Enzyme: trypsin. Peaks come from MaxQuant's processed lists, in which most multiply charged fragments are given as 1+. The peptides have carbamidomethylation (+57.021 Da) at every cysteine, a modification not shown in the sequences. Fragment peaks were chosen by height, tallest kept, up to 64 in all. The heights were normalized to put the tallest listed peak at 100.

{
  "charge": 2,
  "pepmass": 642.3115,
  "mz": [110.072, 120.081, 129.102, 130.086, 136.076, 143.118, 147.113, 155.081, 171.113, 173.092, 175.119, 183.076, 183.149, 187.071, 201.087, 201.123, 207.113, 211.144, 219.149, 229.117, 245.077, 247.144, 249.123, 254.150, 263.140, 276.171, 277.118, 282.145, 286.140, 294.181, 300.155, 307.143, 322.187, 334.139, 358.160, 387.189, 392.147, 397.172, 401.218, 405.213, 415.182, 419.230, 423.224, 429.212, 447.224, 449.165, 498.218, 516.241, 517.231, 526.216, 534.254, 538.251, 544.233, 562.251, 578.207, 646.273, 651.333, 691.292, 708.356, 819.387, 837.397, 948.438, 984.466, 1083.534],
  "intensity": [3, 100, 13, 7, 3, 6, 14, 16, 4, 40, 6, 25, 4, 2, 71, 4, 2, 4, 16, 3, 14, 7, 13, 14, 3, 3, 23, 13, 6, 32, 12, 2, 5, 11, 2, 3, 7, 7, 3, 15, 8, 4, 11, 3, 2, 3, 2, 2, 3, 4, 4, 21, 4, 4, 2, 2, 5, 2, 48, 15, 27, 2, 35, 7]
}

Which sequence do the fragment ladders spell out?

A precursor at m/z 642.3115 with charge 2+ means a neutral mass of 1282.608 Da.

From the C-terminus, the y series, with water plus one proton (19.018) as its origin:
y1 147.113: +128.095 = K
y2 294.181: +147.068 = F
y3 423.224: +129.043 = E
y4 538.251: +115.027 = D
y5 651.333: +113.082 = L/I
y6 708.356: +57.023 = G
y7 837.397: +129.041 = E
y8 984.466: +147.069 = F
y9 1083.534: +99.068 = V
Delta (MH+ - last y): 200.08 = a gap (could be A + E, in either order)

b ions: N-terminus first, starting mass one proton (1.007):
b2 201.087: +200.080 = a gap (could be A + E, in either order)
b3 300.155: +99.068 = V
b4 447.224: +147.069 = F

So far the sequence reads [gap 200.080]VFEGLDEFK, with masses in place of the unread parts. L is written for L/I.

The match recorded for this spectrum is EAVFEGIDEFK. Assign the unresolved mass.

200.080 = EA (calculated 200.080)
The peptide's calculated mass is 1282.608 Da.

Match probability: 99%
Explained peaks: {"120.081": "Imm-F", "129.102": "y1-H2O+", "130.086": "y1-NH3+", "143.118": "internal AV-CO", "147.113": "y1+", "171.113": "internal AV", "173.092": "a2+", "183.076": "b2-H2O+", "187.071": "internal EG", "201.087": "b2+", "201.123": "internal ID-CO", "219.149": "internal VF-CO", "229.117": "internal ID", "245.077": "internal DE", "247.144": "internal VF", "249.123": "internal FE-CO", "276.171": "y2-H2O+", "277.118": "internal FE", "282.145": "b3-H2O+", "286.140": "internal GID", "294.181": "y2+", "300.155": "b3+", "334.139": "internal FEG", "358.160": "internal IDE", "392.147": "internal DEF", "405.213": "y3-H2O+", "415.182": "internal EGID", "419.230": "a4+", "423.224": "y3+", "429.212": "b4-H2O+", "447.224": "b4+", "538.251": "y4+", "651.333": "y5+", "708.356": "y6+", "819.387": "y7-H2O+", "837.397": "y7+", "984.466": "y8+", "1083.534": "y9+"}